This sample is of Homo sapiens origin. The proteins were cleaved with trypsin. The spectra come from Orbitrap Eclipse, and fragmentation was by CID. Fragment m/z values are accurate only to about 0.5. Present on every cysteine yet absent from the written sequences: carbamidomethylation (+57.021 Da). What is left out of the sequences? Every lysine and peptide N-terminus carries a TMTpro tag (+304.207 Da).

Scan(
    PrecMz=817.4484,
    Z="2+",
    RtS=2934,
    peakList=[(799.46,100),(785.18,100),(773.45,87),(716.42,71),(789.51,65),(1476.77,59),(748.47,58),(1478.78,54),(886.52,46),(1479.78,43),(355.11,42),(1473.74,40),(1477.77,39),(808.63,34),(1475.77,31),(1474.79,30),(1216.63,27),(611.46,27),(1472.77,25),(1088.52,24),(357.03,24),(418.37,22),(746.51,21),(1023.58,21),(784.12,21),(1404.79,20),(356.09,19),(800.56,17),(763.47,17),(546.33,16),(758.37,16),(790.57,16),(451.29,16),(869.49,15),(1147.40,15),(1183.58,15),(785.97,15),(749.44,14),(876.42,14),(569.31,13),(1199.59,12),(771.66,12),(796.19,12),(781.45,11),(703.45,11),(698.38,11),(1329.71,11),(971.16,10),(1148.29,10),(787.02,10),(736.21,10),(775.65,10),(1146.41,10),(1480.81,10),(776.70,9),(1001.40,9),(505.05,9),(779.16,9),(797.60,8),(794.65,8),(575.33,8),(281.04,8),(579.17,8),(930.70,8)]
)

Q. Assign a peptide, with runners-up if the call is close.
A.
1) LQSDQFCK (confidence 99%)

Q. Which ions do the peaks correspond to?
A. y1 = 451.29, y2 = 611.46, y3 = 758.37, y4 = 886.52, y5 = 1001.40, y6 = 1088.52, y7 = 1216.63, b1 = 418.37, b2 = 546.33, b4 = 748.47, b5 = 876.42, b6 = 1023.58, b7 = 1183.58, y4-NH3 = 869.49, y7-NH3 = 1199.59, prec-H2O 2+ = 808.63, b4 isotope = 749.44

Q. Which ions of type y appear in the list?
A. y1, y2, y3, y4, y5, y6 and y7.

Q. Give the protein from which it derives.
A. Glutathione S-transferase Mu 3 (GSTM3, P21266), residues 202 to 209.

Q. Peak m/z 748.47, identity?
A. Assignment for m/z 748.47: b4, i.e. the first 4 residues (LQSD), charge 1+.